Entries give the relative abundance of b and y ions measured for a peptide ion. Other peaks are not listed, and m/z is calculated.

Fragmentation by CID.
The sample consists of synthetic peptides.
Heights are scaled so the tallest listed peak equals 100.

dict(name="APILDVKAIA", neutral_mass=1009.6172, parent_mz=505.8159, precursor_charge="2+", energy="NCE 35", mz=[169.097, 203.139, 274.176, 282.181, 369.231, 395.265, 402.271, 404.750, 421.771, 461.292, 470.297, 510.292, 609.361, 616.366, 729.451, 737.456, 808.493, 842.535, 921.577, 939.587], intensity=[11, 5, 2, 27, 3, 32, 11, 14, 14, 81, 100, 14, 25, 87, 98, 19, 46, 44, 21, 2], ann=["b2", "y2", "y3", "b3", "b7(2+)", "b4", "y4", "b8(2+)", "y8(2+)", "b9(2+)", "y9(2+)", "b5", "b6", "y6", "y7", "b7", "b8", "y8", "b9", "y9"])

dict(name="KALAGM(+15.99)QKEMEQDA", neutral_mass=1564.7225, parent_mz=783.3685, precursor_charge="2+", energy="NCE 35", mz=[313.223, 333.140, 384.261, 441.282, 462.183, 487.260, 552.781, 588.317, 591.742, 593.224, 617.302, 627.260, 681.331, 683.802, 716.376, 719.321, 722.266, 738.845, 844.471, 850.361, 973.514, 978.420, 1104.554, 1125.455, 1182.477, 1233.597, 1253.514, 1366.598, 1437.635], intensity=[4, 6, 10, 4, 2, 1, 3, 5, 1, 5, 13, 2, 38, 4, 12, 4, 7, 100, 11, 9, 8, 6, 17, 3, 12, 21, 10, 5, 4], ann=["b3", "y3", "b4", "b5", "y4", "b9(2+)", "b10(2+)", "b6", "y10(2+)", "y5", "b11(2+)", "y11(2+)", "b12(2+)", "y12(2+)", "b7", "y13(2+)", "y6", "b13(2+)", "b8", "y7", "b9", "y8", "b10", "y9", "y10", "b11", "y11", "y12", "y13"])

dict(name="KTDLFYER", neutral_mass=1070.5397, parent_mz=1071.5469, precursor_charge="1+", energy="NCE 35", mz=[605.329, 614.293, 727.377, 768.393, 842.404, 897.435, 943.452], intensity=[3, 2, 100, 3, 8, 12, 3], ann=["b5", "y4", "y5", "b6", "y6", "b7", "y7"])